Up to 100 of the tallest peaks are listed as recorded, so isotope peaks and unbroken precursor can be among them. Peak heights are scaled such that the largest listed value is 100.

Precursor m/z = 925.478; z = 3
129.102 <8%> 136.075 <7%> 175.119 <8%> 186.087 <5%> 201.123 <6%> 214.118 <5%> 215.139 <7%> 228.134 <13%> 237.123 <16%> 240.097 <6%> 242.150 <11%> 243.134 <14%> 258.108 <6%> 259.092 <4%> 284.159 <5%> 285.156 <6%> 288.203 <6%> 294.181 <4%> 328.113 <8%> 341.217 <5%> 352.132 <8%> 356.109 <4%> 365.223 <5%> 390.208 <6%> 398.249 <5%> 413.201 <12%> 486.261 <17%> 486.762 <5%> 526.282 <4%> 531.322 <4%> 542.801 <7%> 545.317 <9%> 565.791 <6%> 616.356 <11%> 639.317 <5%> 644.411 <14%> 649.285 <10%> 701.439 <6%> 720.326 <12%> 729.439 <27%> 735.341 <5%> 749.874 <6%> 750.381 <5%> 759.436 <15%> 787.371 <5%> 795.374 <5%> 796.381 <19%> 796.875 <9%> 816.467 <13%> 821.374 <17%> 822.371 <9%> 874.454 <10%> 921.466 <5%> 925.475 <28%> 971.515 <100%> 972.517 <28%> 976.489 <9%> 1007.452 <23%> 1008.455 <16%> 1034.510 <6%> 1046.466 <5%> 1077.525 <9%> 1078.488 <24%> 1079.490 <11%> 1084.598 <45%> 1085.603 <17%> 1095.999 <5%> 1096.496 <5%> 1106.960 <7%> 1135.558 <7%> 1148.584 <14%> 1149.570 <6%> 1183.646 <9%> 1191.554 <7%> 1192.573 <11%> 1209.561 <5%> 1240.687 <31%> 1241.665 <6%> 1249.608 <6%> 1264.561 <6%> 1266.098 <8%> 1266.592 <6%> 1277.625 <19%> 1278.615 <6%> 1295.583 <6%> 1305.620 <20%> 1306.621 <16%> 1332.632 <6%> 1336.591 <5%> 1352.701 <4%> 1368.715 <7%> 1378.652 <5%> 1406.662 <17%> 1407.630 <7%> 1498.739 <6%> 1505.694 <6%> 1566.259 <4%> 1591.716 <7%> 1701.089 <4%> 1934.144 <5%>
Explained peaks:
175.119 → y1 +R
288.203 → y2 +I
531.322 → y5 +SGV
644.411 → y6 +L
759.436 → y7 +D
874.454 → y8 +D
971.515 → y9 +P
486.261 → y9²⁺
1084.598 → y10 +L
542.801 → y10²⁺
1240.687 → y12 +GV
398.249 → b3 +RQL
545.317 → b4 +F
616.356 → b5 +A
729.439 → b6 +L
365.223 → b6²⁺
816.467 → b7 +S
976.489 → b8 +C(cam)
1148.584 → b10 +TA
1277.625 → b11 +E
639.317 → b11²⁺
1406.662 → b12 +E
796.381 → b14²⁺ +QG
565.791 → b10-H2O²⁺
787.371 → b14-H2O²⁺
701.439 → a6
925.475 → precursor³⁺
186.087 → int. QG
201.123 → int. LS
240.097 → int. EQ-H2O
242.150 → int. QL
258.108 → int. EQ
259.092 → int. EE
285.156 → int. QGV
328.113 → int. PDD
486.762 → y9²⁺+i
972.517 → y9+i
1085.603 → y10+i
Top hit: RQLFALSC(cam)TAEEQGVLPDDLSGVIR, 99%
Modifications: carbamidomethylation on C8; Monoisotopic mass: 2773.4069 Da; Share of listed intensity explained: 53%; Protein: Guanine nucleotide-binding protein G(i) subunit alpha-2 (GNAI2, P04899); Protein's organism: Homo sapiens; Neutral mass: 2773.412 Da

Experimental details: Sample organism: Homo sapiens. The spectra were recorded with HCD fragmentation.